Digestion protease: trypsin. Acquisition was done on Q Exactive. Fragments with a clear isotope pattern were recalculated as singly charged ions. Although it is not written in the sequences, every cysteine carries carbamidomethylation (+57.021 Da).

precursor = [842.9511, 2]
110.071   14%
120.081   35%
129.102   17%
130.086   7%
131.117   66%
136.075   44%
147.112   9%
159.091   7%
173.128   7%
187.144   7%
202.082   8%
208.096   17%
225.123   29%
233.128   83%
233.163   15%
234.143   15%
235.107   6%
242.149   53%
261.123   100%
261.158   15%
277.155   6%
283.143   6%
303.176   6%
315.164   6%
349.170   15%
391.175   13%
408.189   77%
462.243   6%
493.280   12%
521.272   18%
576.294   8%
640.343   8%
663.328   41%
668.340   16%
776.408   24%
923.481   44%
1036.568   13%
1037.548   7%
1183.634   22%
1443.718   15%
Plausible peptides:
1. LQPYFIFISNIDSK, firm
Elemental formula: C81H121N17O22
Monoisotopic mass: 1683.8872 Da
Precursor mass error: +0.3 ppm
Bonds covered: 10 of 13
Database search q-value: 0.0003
Residues whose order the peaks leave open: L1-Q2, P3-Y4, N10-I11
Peaks accounted for: 120.081 imm F, 129.102 y(1)-H2O+, 130.086 y(1)-NH3+, 136.075 imm Y, 147.112 y(1)+, 225.123 b(2)-NH3+, 234.143 y(2)+, 242.149 b(2)+, 315.164 internal ISN, 349.170 y(3)+, 408.189 internal PYF, 462.243 y(8)++, 521.272 internal PYFI, 576.294 y(5)+, 663.328 y(6)+, 668.340 internal PYFIF, 776.408 y(7)+, 923.481 y(8)+, 1036.568 y(9)+, 1183.634 y(10)+